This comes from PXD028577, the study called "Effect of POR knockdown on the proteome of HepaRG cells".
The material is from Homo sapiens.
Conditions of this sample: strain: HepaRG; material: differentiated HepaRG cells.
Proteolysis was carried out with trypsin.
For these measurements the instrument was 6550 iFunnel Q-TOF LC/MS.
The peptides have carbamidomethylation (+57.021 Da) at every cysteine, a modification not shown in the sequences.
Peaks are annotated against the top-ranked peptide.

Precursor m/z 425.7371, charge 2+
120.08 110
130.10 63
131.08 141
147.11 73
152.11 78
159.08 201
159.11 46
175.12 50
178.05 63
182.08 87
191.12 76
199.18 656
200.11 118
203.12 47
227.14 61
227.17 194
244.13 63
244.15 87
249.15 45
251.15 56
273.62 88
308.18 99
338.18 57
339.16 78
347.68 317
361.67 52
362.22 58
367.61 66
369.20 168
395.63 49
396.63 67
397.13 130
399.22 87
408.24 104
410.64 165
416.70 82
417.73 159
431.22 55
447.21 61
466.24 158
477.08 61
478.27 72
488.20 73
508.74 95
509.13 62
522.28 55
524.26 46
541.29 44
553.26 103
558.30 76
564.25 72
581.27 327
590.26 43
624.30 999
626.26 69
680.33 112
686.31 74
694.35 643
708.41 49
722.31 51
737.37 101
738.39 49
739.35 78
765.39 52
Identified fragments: 147.11: y1+, 553.26: y4+, 624.30: y5+, 737.37: y6+, 369.20: y6++, 227.17: b2+, 541.29: b5+, 199.18: a2+
Possible sequences:
  LIAQDYK - about even
  LLAQDYK - about even
I/L variants: identical fragment masses.
Observed mass: 849.460 Da
Probably mixed in: SALDQYR [z=2] - 159.08: b2+, 466.24: y3+, 581.27: y4+, 694.35: y5+, 765.39: y6+